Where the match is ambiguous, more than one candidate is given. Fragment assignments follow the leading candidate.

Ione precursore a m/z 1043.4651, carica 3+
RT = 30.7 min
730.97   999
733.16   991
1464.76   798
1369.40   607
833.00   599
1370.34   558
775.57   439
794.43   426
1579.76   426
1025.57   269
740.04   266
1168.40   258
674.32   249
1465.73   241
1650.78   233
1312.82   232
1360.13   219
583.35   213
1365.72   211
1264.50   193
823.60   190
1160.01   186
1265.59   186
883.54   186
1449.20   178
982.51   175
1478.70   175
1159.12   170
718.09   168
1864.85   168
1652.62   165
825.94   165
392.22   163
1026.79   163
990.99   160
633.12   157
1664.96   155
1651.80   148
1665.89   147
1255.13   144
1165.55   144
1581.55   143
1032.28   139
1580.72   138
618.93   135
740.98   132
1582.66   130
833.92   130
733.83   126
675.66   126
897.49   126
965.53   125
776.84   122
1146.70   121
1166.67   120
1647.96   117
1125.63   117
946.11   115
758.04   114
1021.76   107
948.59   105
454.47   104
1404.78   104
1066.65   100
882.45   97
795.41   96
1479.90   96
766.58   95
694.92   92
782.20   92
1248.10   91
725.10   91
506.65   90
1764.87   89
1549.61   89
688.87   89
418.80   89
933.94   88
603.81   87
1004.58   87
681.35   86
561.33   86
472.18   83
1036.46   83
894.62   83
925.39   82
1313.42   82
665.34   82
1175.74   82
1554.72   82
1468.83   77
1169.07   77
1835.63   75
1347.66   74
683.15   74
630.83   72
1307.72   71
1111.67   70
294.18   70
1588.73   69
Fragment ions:
y3 392.22
y6 794.43
y7 2+ 454.47
y8 1036.46
y12 1464.76
y12 2+ 733.16
y13 1579.76
y14 1650.78
y14 2+ 825.94
y15 2+ 882.45
y16 1864.85
y17 2+ 982.51
b7 823.60
b8 894.62
b9 965.53
b11 1165.55
b11 2+ 583.35
b12 2+ 633.12
b13 1365.72
b14 2+ 740.04
b15 2+ 775.57
b16 1664.96
b16 2+ 833.00
b18 2+ 946.11
b21 2+ 1111.67
b22 2+ 1168.40
b23 2+ 1248.10
b24 2+ 1312.82
b25 2+ 1369.40
b26 2+ 1449.20
b13-H2O 1347.66
b14-H2O 2+ 730.97
b15-H2O 2+ 766.58
b22-H2O 2+ 1159.12
b27-H2O 2+ 1468.83
y6 13C 795.41
b11 13C 1166.67
y12 13C 1465.73
y13 13C 1580.72
y14 13C 1651.80
b16 13C 1665.89
Interpretation: ELDHAQEAAAEVTIADPESDEIC(+57.02)ELC(+57.02)GR
Estimated probability: 0.99
PTMs: carbamidomethylation on C23 and carbamidomethylation on C26
Molecular formula: C127H202N36O52S2
Theoretical neutral mass: 3127.3710 Da
Error: +0.8 ppm
Bond coverage: 17 of 27
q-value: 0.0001
Taxon: Eubacterium limosum
Observed mass: 3127.373 Da

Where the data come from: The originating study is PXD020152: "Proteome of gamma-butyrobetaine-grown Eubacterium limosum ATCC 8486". Species of origin: Eubacterium limosum. Sample conditions: strain: ATCC 8486; genome: CP019962.1; material: cells; treatment: gamma-butyrobetaine as growth substrate; dose: 50 mM; medium: defined anaerobic low salt medium. Proteins were proteolysed with trypsin. Spectrometer: Orbitrap Fusion. The fragment scans are low resolution (about ±0.5 m/z).